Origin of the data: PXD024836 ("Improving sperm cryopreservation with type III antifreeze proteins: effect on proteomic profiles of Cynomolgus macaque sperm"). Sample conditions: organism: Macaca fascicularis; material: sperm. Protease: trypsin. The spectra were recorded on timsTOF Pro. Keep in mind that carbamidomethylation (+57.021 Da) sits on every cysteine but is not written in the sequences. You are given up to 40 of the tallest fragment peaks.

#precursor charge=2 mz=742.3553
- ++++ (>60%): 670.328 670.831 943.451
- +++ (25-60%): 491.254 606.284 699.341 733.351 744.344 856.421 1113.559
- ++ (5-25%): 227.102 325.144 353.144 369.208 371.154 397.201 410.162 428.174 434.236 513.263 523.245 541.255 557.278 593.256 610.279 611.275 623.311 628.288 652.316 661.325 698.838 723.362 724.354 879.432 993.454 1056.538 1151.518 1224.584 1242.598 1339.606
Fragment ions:
mz,ion
434.236,y3
491.254,y4
606.284,y5
856.421,y7
943.451,y8
1056.538,y9
1113.559,y10
557.278,y10++
1242.598,y11
670.328,y12++
698.838,y13++
371.154,b4
428.174,b5
541.255,b6
628.288,b7
993.454,b10
1151.518,b12
1224.584,y11-H2O
661.325,y12-H2O++
353.144,b4-H2O
410.162,b5-H2O
523.245,b6-H2O
610.279,b7-H2O
723.362,b8-H2O
513.263,a6
733.351,parent-H2O++
227.102,int(PE)
397.201,int(PEGL)
670.831,y12++ 13C
699.341,y13++ 13C
Proposed peptide: SGPEGLSIHDGTWK
Reliability: firm
Not ruled out: none
Chemical formula: C65H98N18O22 | Calculated monoisotopic mass: 1482.7103 Da | Error: -9.6 ppm | Share of listed intensity explained: 86% | Cleavages seen: 11 of 13 | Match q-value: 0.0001 | Stretches of unproven order: I8-H9, W13-K14